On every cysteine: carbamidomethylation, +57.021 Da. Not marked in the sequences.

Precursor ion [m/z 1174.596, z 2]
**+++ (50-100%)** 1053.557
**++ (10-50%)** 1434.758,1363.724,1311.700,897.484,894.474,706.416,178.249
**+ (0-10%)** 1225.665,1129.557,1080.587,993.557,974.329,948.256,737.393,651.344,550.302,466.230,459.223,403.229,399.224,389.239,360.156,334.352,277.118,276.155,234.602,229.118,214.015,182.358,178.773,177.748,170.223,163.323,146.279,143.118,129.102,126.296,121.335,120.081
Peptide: GIIDLCNQAGAELVGMGFIIEK
Certainty: 90%
PTMs: only the fixed ones
Formula: C103H170N26O32S2
Explained intensity: 27%
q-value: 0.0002
Protein match: Xanthine phosphoribosyltransferase (xpt, A0AAJ3RSP1)
Residues the ladder does not order: G1-D4, L5-Q8, G10-L13, G15-M16, G17-I19, E21-K22
Peak assignments:
y13	1363.72
y8	894.47
y14	1434.76
y6	706.42
y3	389.24
b4	399.22
y1-18	129.10
y9	993.56
a2	143.12
Imm-F	120.08
y2	276.16

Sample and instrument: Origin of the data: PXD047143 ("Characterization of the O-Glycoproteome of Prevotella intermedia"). Material from Prevotella intermedia ATCC 25611 = DSM 20706 was analysed. Sample conditions: strain: ATCC 25611. The enzyme used for digestion was trypsin. For these measurements the instrument was Orbitrap Fusion Lumos.